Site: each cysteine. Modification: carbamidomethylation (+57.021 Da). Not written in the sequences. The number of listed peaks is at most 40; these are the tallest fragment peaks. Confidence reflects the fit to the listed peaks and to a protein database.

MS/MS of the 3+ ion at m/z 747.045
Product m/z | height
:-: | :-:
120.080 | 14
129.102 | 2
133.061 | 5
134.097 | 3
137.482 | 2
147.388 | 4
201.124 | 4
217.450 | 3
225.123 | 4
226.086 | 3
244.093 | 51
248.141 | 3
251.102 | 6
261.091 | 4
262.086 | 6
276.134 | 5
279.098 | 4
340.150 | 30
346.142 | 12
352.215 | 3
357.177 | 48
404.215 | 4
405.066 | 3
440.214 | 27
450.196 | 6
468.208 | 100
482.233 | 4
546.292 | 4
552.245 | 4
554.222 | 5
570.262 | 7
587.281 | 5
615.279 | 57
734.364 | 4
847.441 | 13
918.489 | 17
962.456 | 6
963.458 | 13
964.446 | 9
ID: DYFQVVQPGSTVATSLAAGEAK 0.90
Modified residues: none
Chemical formula: C99H155N25O34
Matched intensity: 16%
From protein: Double-strand break repair protein (LOC113508569, A0A7E5X4T8)
Residues whose order the peaks leave open: D1-Y2, F3-Q4, V5-V12, T14-L16, G19-K22
What each peak is: {"120.080": "immonium F", "129.102": "y1-H2O", "201.124": "y2-NH3", "251.102": "a2", "261.091": "b2-H2O", "279.098": "b2", "404.215": "y4", "546.292": "y6", "554.222": "b4", "734.364": "b6-H2O", "847.441": "y9", "918.489": "y10"}

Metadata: Species listed for the study: Spodoptera frugiperda and Trichoplusia ni. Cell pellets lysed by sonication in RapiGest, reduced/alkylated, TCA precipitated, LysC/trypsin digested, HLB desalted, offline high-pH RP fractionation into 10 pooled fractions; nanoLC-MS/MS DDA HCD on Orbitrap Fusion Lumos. Cleaved with trypsin. The software merged each recognised isotope cluster into one peak at charge 1.